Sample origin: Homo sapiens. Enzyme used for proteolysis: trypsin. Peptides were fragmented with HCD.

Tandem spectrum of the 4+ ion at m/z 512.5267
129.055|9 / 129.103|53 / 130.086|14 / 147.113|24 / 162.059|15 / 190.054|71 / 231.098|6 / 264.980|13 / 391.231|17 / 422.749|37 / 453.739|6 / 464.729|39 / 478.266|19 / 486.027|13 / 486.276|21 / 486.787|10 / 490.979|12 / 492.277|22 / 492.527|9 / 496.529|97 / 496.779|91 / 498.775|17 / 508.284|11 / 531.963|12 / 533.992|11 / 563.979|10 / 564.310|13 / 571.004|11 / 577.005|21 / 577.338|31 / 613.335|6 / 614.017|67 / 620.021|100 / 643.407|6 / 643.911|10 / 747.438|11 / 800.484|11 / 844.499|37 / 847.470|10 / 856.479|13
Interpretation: (ac)-M(ox)EEEGKKGKKPGIVSPFK (confidence 99%)
Molecular formula: C91H151N23O28S
Monoisotopic mass: 2046.0820 Da
Precursor error: -2.1 ppm
Bond coverage: 11 of 17
Protein: Cerebral cavernous malformations 2 protein (CCM2, Q9BSQ5)
Precursor neutral mass: 2046.078 Da
Fragment assignments: 147.11 y1 | 391.23 y3 | 478.27 y4 | 577.34 y5 | 747.44 y7 | 844.50 y8 | 422.75 y8^2 | 643.41 y12^2 | 490.98 y14^3 | 800.48 y15^2 | 533.99 y15^3 | 577.01 y16^3 | 620.02 y17^3 | 190.05 b1 | 129.10 y1-H2O | 130.09 y1-NH3 | 856.48 y16-NH3^2 | 162.06 a1 | 496.53 precursor-CH4SO^4 | 496.78 precursor-CH4SO^4 13C